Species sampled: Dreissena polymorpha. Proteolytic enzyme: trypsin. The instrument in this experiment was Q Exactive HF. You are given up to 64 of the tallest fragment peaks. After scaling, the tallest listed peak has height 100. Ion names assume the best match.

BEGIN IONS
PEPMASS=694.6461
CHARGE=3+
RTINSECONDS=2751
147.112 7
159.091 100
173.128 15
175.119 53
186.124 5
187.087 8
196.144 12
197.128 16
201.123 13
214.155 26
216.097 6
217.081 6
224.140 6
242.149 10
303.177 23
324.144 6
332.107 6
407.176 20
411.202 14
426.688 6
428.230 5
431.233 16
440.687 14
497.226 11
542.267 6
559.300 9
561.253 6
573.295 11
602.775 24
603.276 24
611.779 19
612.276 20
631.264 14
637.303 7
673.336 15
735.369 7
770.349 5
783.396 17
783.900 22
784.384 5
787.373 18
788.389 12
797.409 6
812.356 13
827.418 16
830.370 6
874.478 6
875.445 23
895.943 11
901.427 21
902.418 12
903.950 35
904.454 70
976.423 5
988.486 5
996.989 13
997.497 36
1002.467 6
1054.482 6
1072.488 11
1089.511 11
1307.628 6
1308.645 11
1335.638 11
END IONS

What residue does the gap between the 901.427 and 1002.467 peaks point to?
The step is 101.040; threonine (T) has residue mass 101.048 and matches it.

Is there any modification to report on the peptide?
No reportable modification.

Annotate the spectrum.
- y1, 175.119
- y3, 303.177
- y4, 431.233
- y5, 559.300
- y6, 673.336
- y7, 787.373
- y8, 901.427
- y9, 1002.467
- y10, 1089.511
- b2, 242.149
- b3, 428.230
- b7, 830.370
- y5-NH3, 542.267
- y7-NH3, 770.349
- y10-NH3, 1072.488
- b2-H2O, 224.140
- b3-NH3, 411.202
- b7-H2O, 812.356
- b8-NH3, 976.423
- a2, 214.155
- int(SED), 332.107
- imm W, 159.091

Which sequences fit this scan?
QLWASEDYSTNNNQQGAR
Confidence in the match: secure

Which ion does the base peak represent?
Peak m/z 159.091 -> imm W: the immonium ion of tryptophan.